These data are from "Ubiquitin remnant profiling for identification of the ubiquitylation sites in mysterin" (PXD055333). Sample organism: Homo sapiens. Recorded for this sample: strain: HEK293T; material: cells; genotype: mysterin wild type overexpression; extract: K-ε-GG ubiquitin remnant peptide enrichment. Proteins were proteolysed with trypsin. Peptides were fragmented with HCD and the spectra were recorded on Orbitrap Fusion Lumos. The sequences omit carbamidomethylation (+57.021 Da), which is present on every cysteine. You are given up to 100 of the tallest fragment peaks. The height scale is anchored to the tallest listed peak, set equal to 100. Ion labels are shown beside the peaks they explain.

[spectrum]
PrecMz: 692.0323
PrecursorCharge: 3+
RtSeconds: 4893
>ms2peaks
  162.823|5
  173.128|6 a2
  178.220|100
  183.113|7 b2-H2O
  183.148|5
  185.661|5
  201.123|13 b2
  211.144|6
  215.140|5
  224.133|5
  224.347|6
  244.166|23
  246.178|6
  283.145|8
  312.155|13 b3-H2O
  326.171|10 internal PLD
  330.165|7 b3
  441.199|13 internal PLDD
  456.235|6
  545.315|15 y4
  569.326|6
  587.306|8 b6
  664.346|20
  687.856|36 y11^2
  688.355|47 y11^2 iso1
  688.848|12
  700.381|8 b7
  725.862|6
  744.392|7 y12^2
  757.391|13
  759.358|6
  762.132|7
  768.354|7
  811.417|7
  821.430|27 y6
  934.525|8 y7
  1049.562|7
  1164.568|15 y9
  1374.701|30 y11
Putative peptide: LSEISGIPLDDIEFAK(gg)GR
Match confidence: very likely, 90%
Modified residues: a diglycine remnant of ubiquitin on K16; Chemical formula: C91H148N24O31; Calculated mass: 2073.0742 Da; Matched intensity: 50%; Cleavages seen: 8 of 17; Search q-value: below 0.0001; Source protein: Ubiquitin carboxyl-terminal hydrolase 47 (USP47, Q96K76); Observed mass: 2073.075 Da; Order taken from the database: L1-S2, I4-G6, P8-L9, E13-F14, A15-R18